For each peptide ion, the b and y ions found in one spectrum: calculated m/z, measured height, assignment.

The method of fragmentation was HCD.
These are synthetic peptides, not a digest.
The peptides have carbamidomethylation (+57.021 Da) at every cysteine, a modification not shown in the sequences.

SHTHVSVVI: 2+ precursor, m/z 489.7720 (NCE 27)
374.6905:999 (b7++)|748.3737:874 (b7+)|231.1703:593 (y2+)|325.1562:528 (b6++)|424.2247:503 (b8++)|847.4421:454 (b8+)|132.1019:430 (y1+)|649.3052:392 (b6+)|562.2732:353 (b5+)|463.2048:130 (b4+)|
281.6403:101 (b5++)|225.0982:101 (b2+)|754.4457:34 (y7+)|326.1459:26 (b3+)|330.2387:9 (y3+)

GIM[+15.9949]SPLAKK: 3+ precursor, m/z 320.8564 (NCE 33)
147.1128:999 (y1+)|346.2449:848 (y3+)|556.3817:738 (y5+)|275.2078:613 (y2+)|459.3289:578 (y4+)|171.1128:556 (b2+)|278.6945:463 (y5++)|318.1482:191 (b3+)|643.4138:171 (y6+)|405.1802:104 (b4+)|
322.2105:61 (y6++)

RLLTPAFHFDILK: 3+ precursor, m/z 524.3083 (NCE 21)
656.3641:999 (b11++)|599.8220:974 (b10++)|712.9061:877 (b12++)|468.7743:559 (b8++)|635.3763:453 (y5+)|147.1128:407 (y1+)|652.4141:385 (b6+)|373.2809:372 (y3+)|386.7213:325 (y6++)|799.4825:271 (b7+)|
460.2554:221 (y7++)|772.4352:210 (y6+)|542.3085:167 (b9++)|484.3242:119 (b4+)|544.3004:108 (y9++)|260.1969:93 (y2+)|291.1921:80 (b5++)|326.7107:75 (b6++)|919.5036:60 (y7+)